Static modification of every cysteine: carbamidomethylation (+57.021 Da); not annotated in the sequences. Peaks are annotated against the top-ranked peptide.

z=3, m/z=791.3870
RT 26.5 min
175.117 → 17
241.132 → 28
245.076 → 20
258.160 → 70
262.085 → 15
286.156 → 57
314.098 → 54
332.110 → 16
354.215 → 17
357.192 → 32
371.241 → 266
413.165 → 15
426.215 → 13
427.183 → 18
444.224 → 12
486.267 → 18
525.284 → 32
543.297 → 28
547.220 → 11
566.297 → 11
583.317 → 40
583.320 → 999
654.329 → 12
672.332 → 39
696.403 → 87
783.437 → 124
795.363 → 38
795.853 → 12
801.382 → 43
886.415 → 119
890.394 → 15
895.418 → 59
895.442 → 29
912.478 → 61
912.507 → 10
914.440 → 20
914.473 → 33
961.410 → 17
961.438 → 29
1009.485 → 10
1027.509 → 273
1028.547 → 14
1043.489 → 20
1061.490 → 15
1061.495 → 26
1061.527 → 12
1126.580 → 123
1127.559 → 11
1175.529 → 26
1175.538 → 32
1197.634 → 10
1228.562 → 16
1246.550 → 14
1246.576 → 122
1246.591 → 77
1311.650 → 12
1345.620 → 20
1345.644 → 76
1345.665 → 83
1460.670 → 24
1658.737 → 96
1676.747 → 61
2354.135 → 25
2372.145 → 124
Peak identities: 175.12 y1; 371.24 y3; 486.27 y4; 583.32 y5; 696.40 y6; 783.44 y7; 912.48 y8; 1027.51 y9; 1126.58 y10; 1311.65 y12; 286.16 b2; 357.19 b3; 444.22 b4; 543.30 b5; 672.33 b6; 801.38 b7; 914.47 b8; 1061.50 b9; 1175.54 b10; 1246.58 b11; 1345.64 b12; 1460.67 b13; 1676.75 b15; 354.22 y3-NH3; 566.30 y5-NH3; 895.44 y8-NH3; 1009.49 y9-H2O; 426.22 b4-H2O; 525.28 b5-H2O; 654.33 b6-H2O; 1043.49 b9-H2O; 1228.56 b11-H2O; 1658.74 b15-H2O; 258.16 a2; 2372.15 p; 245.08 DE internal; 262.09 M[Oxidation]N internal; 314.10 DES-H2O internal; 332.11 DES internal
Leading candidate: WVASVEELM[Oxidation]NAVDESIPDPVR, probability 99%
Modified residues: oxidation on M9 | Elemental formula: C103H162N26O36S | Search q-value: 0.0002 | Precursor neutral mass: 2371.139 Da

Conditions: Digestion was done with trypsin. The mass spectrometer was TripleTOF 5600.